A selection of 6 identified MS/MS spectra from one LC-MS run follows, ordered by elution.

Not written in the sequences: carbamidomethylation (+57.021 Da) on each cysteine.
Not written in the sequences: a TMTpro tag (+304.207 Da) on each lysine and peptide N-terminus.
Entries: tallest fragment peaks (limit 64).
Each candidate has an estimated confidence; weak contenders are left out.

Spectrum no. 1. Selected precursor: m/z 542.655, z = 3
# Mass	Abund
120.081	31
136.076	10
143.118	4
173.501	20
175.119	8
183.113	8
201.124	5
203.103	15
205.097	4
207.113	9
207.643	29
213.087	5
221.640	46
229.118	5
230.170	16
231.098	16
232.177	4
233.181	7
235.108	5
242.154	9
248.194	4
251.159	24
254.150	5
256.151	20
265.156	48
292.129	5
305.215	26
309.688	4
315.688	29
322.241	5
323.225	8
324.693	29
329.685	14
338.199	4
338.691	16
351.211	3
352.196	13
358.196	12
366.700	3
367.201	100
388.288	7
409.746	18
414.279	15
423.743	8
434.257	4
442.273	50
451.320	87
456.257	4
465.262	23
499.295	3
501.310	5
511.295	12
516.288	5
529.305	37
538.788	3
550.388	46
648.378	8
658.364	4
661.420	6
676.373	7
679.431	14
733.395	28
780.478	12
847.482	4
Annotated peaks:
m/z 367.20: b4++
m/z 451.32: y1
m/z 442.27: b1
m/z 265.16: b2++
m/z 550.39: y2
m/z 221.64: b1++
m/z 529.31: b2
m/z 120.08: F immonium
m/z 733.40: b4
m/z 305.22: intact tag
m/z 465.26: b6-H2O++
m/z 256.15: b2-H2O++
m/z 231.10: int(TE)
m/z 338.69: b3++
m/z 203.10: int(TE-CO)
m/z 414.28: a1
m/z 329.69: b3-H2O++
m/z 679.43: y3
m/z 511.30: b2-H2O
m/z 358.20: b4-H2O++
m/z 780.48: y4
m/z 207.11: int(SF-CO)
m/z 423.74: b5++
m/z 648.38: a3
m/z 676.37: b3
m/z 661.42: y3-H2O
m/z 229.12: int(EV)
m/z 213.09: int(TE-H2O)
m/z 501.31: a2
m/z 235.11: int(SF)
m/z 292.13: int(SFG)
m/z 201.12: int(EV-CO)
m/z 658.36: b3-H2O
m/z 205.10: int(FG)
m/z 538.79: b7++
Matches:
- HSFGLTEVK - near certain, 99%
Modified residues: only the fixed ones | Formula: C62[13C]14H122N14[15N]4O20 | Matched intensity: 72% | Neutral mass: 1624.943 Da | Order not fixed by the main ion series: none

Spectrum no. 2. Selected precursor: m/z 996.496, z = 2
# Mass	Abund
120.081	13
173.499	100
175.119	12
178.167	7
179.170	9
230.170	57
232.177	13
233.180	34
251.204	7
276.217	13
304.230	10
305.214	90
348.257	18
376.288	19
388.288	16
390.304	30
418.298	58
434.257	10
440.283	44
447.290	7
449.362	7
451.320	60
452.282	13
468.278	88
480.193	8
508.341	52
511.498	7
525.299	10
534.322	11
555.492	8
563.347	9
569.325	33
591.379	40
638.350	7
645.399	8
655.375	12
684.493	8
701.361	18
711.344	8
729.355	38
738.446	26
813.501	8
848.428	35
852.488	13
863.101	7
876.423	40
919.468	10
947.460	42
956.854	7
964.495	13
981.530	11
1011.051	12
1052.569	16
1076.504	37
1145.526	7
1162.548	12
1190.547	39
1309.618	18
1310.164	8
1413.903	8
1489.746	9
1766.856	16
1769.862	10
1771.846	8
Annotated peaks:
m/z 305.21: intact tag
m/z 468.28: b1
m/z 451.32: y1
m/z 508.34: y2
m/z 440.28: a1
m/z 947.46: b5
m/z 876.42: b4
m/z 591.38: y3-CH4SO
m/z 1190.55: b7
m/z 729.36: b3
m/z 1076.50: b6
m/z 848.43: a4
m/z 569.33: b2
m/z 738.45: y4-CH4SO
m/z 701.36: a3
m/z 1052.57: y7-CH4SO
m/z 120.08: F immonium
m/z 964.50: prec-CH4SO++
m/z 852.49: y5-CH4SO
m/z 655.38: y3
m/z 1162.55: a7
m/z 981.53: y6-CH4SO
m/z 919.47: a5
m/z 711.34: b3-H2O
m/z 480.19: int(TCFA)
m/z 638.35: y3-NH3
Matches:
- YTCFAENFM(ox)GK - near certain, 99%
Modified residues: oxidation on M9 | Formula: C77[13C]14H136N16[15N]4O25S2 | Matched intensity: 57% | Neutral mass: 1990.977 Da | Order not fixed by the main ion series: none

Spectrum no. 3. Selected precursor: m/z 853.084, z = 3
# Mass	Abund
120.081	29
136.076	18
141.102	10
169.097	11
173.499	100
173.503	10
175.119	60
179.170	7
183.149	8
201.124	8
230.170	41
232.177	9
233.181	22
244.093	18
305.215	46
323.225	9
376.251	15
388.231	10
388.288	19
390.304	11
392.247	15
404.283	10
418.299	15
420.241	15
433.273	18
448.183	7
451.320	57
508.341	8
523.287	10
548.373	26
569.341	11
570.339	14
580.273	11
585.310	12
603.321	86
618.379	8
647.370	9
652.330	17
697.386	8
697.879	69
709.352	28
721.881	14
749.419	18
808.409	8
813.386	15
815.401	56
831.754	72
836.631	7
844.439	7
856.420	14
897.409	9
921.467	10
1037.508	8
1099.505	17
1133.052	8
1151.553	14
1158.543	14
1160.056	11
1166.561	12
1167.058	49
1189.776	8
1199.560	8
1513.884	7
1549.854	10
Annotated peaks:
m/z 603.32: y5
m/z 831.75: prec-CH4SO+++
m/z 175.12: y1
m/z 815.40: y7
m/z 305.22: intact tag
m/z 120.08: F immonium
m/z 709.35: b4
m/z 1099.51: b7
m/z 652.33: b3
m/z 392.25: b1
m/z 856.42: b5
m/z 585.31: y5-H2O
m/z 523.29: b2
m/z 388.23: y3
m/z 448.18: int(GFQD)
Matches:
- SMEGFQDLLNM(ox)RPDQSNVR - near certain, 99%
Modified residues: oxidation on M11 | Formula: C100[13C]7H174N30[15N]2O36S2 | Matched intensity: 36% | Neutral mass: 2556.230 Da | Order not fixed by the main ion series: Q6-D7, L8-R12, P13-D14, Q15-S16, N17-V18

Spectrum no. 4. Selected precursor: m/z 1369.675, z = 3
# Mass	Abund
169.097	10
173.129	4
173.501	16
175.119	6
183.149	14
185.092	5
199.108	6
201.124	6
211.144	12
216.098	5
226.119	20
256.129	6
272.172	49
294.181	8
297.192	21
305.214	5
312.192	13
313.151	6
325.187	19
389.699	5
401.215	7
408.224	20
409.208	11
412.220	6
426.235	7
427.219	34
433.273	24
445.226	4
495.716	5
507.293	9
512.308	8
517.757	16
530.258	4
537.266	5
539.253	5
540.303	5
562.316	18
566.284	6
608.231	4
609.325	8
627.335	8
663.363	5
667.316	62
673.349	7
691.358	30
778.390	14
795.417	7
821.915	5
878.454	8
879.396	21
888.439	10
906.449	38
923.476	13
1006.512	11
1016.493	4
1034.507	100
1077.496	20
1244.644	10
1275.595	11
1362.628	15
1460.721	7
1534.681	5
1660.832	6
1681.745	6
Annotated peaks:
m/z 1034.51: b6
m/z 667.32: y5
m/z 272.17: y2
m/z 906.45: b5
m/z 427.22: int(PLTD)
m/z 691.36: b3
m/z 433.27: b1
m/z 879.40: y7
m/z 1077.50: y9
m/z 226.12: int(QP)
m/z 325.19: int(PAGV)
m/z 562.32: b2
m/z 1362.63: y12
m/z 778.39: b4
m/z 183.15: int(PL-CO)
m/z 312.19: int(PLT)
m/z 211.14: int(PL)
m/z 1275.60: y11
m/z 1006.51: a6
m/z 888.44: b5-H2O
m/z 169.10: int(PA)
m/z 1244.64: b8
m/z 878.45: a5
m/z 294.18: int(PLT-H2O)
m/z 627.34: int(PLTDLS)
m/z 673.35: b3-H2O
m/z 426.24: int(PAGVT)
m/z 401.22: y3
m/z 1460.72: b10
m/z 313.15: int(SPAG)
m/z 256.13: int(SPA)
m/z 175.12: y1
m/z 201.12: int(LS)
m/z 1681.75: y15
m/z 199.11: int(PT)
m/z 1660.83: b12
m/z 1534.68: y14
m/z 663.36: a3
m/z 539.25: y9++
m/z 540.30: int(PLTDL)
m/z 185.09: int(SP)
m/z 216.10: int(SQ)
m/z 305.21: intact tag
m/z 608.23: int(PDHEE)
m/z 530.26: y4
m/z 1016.49: b6-H2O
m/z 173.13: int(LS-CO)
Matches:
- QEESQQPLTDLSPAGVTVLGAFGDSPTPTPDHEEPR - near certain, 99%
Modified residues: only the fixed ones | Formula: C171[13C]7H277N45[15N]2O64 | Matched intensity: 81% | Neutral mass: 4106.003 Da | Order not fixed by the main ion series: P7-L8, T9-D10, L11-S12, P13-A21, G23-D24, P26-T27, P28-T29, P30-D31

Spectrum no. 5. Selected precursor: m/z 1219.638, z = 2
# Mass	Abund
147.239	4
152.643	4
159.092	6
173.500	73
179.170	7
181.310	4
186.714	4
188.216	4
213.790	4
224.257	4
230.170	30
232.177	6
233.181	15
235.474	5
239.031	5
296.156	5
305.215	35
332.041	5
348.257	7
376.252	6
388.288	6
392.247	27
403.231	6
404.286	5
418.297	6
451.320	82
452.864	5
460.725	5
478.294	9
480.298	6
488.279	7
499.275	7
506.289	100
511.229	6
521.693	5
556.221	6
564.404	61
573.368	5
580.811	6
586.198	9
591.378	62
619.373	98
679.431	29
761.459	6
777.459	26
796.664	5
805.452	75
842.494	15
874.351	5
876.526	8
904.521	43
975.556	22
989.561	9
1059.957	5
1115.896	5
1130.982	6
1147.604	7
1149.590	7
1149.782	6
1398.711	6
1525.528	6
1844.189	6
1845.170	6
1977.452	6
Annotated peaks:
m/z 506.29: b2
m/z 619.37: b3
m/z 451.32: y1
m/z 805.45: b4
m/z 591.38: a3
m/z 564.40: y2
m/z 904.52: b5
m/z 305.22: intact tag
m/z 679.43: y3
m/z 392.25: b1
m/z 777.46: a4
m/z 975.56: b6
m/z 842.49: y4
m/z 478.29: a2
m/z 989.56: y5
m/z 586.20: int(CFYD)
m/z 876.53: a5
m/z 1147.60: b8
m/z 488.28: b2-H2O
m/z 1149.59: y6
m/z 159.09: W immonium
Matches:
- SNIWVAGDAACFYDIK - near certain, 99%
Modified residues: only the fixed ones | Formula: C99[13C]14H170N22[15N]4O31S | Matched intensity: 69% | Neutral mass: 2437.261 Da | Order not fixed by the main ion series: G7-D8

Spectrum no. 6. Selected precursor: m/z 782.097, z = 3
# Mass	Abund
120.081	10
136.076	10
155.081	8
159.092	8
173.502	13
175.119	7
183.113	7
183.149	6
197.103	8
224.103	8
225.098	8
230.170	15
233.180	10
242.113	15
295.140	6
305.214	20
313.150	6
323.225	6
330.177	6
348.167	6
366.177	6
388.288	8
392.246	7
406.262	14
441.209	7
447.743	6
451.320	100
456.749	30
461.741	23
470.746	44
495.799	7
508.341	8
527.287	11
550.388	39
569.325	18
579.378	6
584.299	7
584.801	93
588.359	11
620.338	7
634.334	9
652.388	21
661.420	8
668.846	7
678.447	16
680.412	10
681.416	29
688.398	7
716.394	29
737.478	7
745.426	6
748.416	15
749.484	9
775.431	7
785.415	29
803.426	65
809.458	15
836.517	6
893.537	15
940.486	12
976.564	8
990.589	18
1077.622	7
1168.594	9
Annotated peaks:
m/z 451.32: y1
m/z 584.80: b7++
m/z 803.43: b4
m/z 470.75: b5++
m/z 550.39: y2
m/z 716.39: b3
m/z 785.42: b4-H2O
m/z 461.74: b5-H2O++
m/z 305.21: intact tag
m/z 990.59: y7
m/z 569.33: b2
m/z 678.45: y3
m/z 242.11: int(SPG)
m/z 893.54: y6
m/z 406.26: b1
m/z 940.49: b5
m/z 527.29: b6++
m/z 120.08: F immonium
m/z 136.08: Y immonium
m/z 749.48: y4
m/z 1168.59: b7
m/z 634.33: b8++
m/z 155.08: int(PG)
m/z 225.10: int(SH)
m/z 224.10: int(SPG-H2O)
m/z 661.42: y3-NH3
m/z 197.10: int(SH-CO)
m/z 495.80: y7++
m/z 775.43: a4
m/z 688.40: a3
m/z 441.21: int(PGSAQ)
m/z 1077.62: y8
m/z 668.85: b9-H2O++
m/z 313.15: int(PGSA)
m/z 366.18: int(HID)
m/z 836.52: y5
Matches:
- TYFSHIDVSPGSAQVK - near certain, 99%
Modified residues: only the fixed ones | Formula: C94[13C]14H168N22[15N]4O31 | Matched intensity: 71% | Neutral mass: 2343.269 Da | Order not fixed by the main ion series: none

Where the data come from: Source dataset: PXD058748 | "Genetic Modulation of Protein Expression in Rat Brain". Species sampled: Rattus norvegicus. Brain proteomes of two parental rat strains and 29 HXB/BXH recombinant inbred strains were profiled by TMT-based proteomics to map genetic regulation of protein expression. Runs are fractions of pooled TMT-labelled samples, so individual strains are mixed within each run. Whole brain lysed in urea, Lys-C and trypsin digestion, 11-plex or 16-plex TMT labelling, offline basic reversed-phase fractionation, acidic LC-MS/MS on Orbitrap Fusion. The sample: material: whole brain. The protease used was trypsin. Which instrument and fragmentation? Orbitrap Fusion and HCD.